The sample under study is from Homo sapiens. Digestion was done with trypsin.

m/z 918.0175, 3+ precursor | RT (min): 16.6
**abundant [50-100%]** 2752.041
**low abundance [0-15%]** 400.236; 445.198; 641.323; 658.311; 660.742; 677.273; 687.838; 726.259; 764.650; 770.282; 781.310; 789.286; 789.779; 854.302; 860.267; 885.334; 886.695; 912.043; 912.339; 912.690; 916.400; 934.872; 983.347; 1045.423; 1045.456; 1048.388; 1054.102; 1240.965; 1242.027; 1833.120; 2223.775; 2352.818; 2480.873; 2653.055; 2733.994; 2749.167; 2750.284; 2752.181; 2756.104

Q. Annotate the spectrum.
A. y(3) at 400.236, y(5) at 658.311, y(7) at 916.400, y(8) at 1045.456, y(12)++ at 781.310, b(10)++ at 660.742, b(12)++ at 789.779, b(13)++ at 854.302, b(15)++ at 983.347, b(17) at 2223.775, b(18) at 2352.818, b(19) at 2480.873, parent-NH3+++ at 912.339, parent at 2752.041

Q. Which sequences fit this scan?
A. VHDRS[+79.9663]EEEEEEEEEEEEEQPR
Confidence: 99%
Close rivals: nothing close

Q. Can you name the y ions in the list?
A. y3, y5, y7, y8 and y12.

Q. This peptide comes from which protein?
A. DDB1- and CUL4-associated factor 8 (DCAF8, Q5TAQ9), residues 95 to 115.

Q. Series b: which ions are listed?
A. b10, b12, b13, b15, b17, b18 and b19.

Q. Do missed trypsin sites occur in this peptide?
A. Missed cleavages: 1; C-terminal to R4.